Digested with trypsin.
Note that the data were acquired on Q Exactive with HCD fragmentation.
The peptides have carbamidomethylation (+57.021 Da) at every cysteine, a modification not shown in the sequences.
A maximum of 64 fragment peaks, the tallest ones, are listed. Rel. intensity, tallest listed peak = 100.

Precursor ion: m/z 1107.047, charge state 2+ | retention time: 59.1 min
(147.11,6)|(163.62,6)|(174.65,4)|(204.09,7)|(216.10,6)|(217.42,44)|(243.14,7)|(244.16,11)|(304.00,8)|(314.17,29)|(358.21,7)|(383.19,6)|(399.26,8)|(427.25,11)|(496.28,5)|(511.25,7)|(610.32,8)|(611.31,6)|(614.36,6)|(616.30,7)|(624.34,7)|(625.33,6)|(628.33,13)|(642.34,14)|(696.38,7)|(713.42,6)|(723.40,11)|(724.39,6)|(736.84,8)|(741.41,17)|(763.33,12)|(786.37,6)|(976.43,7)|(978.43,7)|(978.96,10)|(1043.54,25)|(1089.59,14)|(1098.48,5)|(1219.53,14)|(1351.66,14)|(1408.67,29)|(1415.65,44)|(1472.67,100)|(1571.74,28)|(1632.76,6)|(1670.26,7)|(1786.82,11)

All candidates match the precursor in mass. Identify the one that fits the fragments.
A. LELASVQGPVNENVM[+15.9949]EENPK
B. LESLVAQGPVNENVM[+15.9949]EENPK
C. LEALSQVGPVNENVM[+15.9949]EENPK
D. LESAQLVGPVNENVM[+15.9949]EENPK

Option: C; peptide: LEALSQVGPVNENVM[+15.9949]EENPK. b and y ion matches: 15 for A, 13 for B, 19 for C and 16 for D.

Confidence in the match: firm, 99%
Assignments: y13 = 1472.67, y12 = 1415.65, b3 = 314.17, y13-64 = 1408.67, y14 = 1571.74, b7 = 741.41, y10 = 1219.53, b13 = 1351.66, b6 = 642.34, y6 = 763.33, b7-18 = 723.40, y2 = 244.16, y16 = 1786.82, b4 = 427.25, y13^2 = 736.84, a4 = 399.26, y5 = 616.30, y8 = 976.43, b2 = 243.14, y3 = 358.21, b6-18 = 624.34, y1 = 147.11, a7 = 713.42, b7-17 = 724.39, internal SQ = 216.10, y14^2 = 786.37, b5-18 = 496.28